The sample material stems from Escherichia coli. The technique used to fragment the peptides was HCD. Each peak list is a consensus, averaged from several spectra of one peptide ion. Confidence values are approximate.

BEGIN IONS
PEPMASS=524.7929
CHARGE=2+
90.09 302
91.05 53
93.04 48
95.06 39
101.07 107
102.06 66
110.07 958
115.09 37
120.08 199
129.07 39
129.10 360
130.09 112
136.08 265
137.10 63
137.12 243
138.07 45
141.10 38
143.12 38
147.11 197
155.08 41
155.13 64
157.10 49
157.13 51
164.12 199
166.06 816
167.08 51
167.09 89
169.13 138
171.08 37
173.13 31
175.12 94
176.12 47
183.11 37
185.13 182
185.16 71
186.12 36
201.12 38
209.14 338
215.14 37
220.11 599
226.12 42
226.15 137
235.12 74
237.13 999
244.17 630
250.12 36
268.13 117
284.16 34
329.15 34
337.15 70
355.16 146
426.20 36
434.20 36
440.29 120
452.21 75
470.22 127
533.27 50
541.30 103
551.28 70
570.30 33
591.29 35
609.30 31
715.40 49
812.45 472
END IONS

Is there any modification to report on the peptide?
No.

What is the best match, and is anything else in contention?
VHPSTSPVPK
Match confidence: almost certain

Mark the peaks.
110.07 = Imm-H, 129.10 = y_1-H2O, 130.09 = y_1-NH3, 147.11 = y_1, 209.14 = a_2, 226.15 = y_2-H2O, 235.12 = HP internal, 237.13 = b_2, 244.17 = y_2, 284.16 = SPV internal, 440.29 = y_4, 470.22 = PSTSP internal, 591.29 = b_6-H2O, 609.30 = b_6, 715.40 = y_7, 812.45 = y_8

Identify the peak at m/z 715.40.
Ion: y_7. m/z: 715.40. Corresponds to the last 7 residues (STSPVPK), charge 1+.

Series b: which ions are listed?
b2 and b6.

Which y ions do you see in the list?
y1, y2, y4, y7 and y8.